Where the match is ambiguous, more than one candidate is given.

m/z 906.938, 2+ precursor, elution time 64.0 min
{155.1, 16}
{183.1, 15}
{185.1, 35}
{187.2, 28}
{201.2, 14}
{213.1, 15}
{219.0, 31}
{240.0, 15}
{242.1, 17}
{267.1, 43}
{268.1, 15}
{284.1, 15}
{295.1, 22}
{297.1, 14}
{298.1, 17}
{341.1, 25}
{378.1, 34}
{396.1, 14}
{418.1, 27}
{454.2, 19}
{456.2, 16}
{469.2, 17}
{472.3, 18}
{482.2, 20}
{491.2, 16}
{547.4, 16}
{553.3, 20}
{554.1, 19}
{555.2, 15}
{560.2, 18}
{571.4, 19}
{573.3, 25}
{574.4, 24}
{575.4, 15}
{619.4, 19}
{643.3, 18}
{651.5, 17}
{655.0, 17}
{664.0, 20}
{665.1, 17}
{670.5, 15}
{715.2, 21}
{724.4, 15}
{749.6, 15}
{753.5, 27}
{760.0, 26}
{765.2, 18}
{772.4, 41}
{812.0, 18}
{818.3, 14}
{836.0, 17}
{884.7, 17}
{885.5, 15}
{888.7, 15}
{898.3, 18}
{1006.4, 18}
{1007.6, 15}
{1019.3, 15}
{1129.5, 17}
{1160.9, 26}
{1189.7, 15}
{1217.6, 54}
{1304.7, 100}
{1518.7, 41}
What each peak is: y11+ 1304.7, y10+ 1217.6, a2+ 267.1, y6+ 772.4, y13+ 1518.7, y1+ 185.1, b3-H2O+ 378.1, y13++ 760.0, b2+ 295.1, y5+ 643.3, b4-H2O+ 491.2, y7+ 885.5, b3+ 396.1
Possible peptides:
1. YMTISGFQIEETIDR[Label:13C(6)15N(4)] (0.99)
Mods: a heavy SILAC label on R15
Monoisotopic mass: 1811.8639 Da
Intensity explained: 33%
Residues the ladder does not order: Y1-M2, G6-Q8, E11-D14

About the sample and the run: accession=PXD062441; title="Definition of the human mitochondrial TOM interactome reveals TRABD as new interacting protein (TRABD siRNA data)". Sample from Homo sapiens. Sample details: strain: HEK293 Flp-In T-REx; material: whole cell lysate; medium: SILAC DMEM high glucose with 10% dialyzed FBS; time: 72 h after siRNA transfection; silac mix: TRABD siRNA versus non-targeting siRNA. Protein digestion was performed with trypsin. These are HCD spectra acquired on Orbitrap Ascend. The fragment scans are low resolution (about ±0.5 m/z).